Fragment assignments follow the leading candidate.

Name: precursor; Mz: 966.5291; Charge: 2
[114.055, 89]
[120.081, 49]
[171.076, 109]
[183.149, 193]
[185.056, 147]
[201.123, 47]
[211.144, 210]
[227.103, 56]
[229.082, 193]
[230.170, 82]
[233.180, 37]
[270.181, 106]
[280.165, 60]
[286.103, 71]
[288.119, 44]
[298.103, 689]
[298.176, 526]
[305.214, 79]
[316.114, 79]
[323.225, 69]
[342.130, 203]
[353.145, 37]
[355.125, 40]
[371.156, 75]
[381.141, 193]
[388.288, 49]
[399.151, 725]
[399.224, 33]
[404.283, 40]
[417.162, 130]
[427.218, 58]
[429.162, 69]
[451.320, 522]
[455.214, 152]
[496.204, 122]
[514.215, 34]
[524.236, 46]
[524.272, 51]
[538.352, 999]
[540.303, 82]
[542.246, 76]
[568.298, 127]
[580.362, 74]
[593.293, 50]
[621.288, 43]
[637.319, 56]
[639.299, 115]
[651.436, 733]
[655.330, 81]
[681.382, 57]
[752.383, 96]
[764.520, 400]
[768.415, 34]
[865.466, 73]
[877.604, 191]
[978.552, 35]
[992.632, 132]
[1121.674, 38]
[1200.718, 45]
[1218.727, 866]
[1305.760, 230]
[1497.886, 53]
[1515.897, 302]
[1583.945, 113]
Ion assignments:
114.055	b1
183.149	PL-CO internal
201.123	LS internal
211.144	PL internal
227.103	PE internal
229.082	b2
280.165	PLS-H2O internal
288.119	a3
298.103	b3-H2O
298.176	PLS internal
305.214	tag ion
316.114	b3
342.130	PED internal
399.151	b4-H2O
399.224	STPL internal
417.162	b4
427.218	LSPE internal
429.162	SPED internal
451.320	y1
455.214	PEDL internal
496.204	b5-H2O
514.215	b5
524.272	PLSPE internal
538.352	y2
568.298	PEDLL internal
639.299	PLSPED internal
651.436	y3
681.382	PEDLLL internal
764.520	y4
877.604	y5
992.632	y6
1121.674	y7
1200.718	y8-H2O
1218.727	y8
1305.760	y9
1497.886	y11-H2O
1515.897	y11
Hits:
- (ac)-ADSTPLSPEDLLLSK(tmtpro) | 99%
Monoisotopic mass: 1931.0424 Da; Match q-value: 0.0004; Source protein: Mitochondrial import receptor subunit TOM22 homolog (TOMM22, A0A9F2RAW2); Species: Python bivittatus; Observed mass: 1931.044 Da; Order taken from the database: none

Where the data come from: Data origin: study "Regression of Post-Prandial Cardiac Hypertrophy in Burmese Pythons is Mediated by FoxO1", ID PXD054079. This sample is of Python bivittatus origin. The sample: material: heart ventricle tissue; mixed: pooled feeding timepoints (TMT multiplex). For digestion, trypsin was used. These spectra were measured on Q Exactive HF-X. Where isotope peaks gave a fragment's charge, it was converted to its singly charged m/z.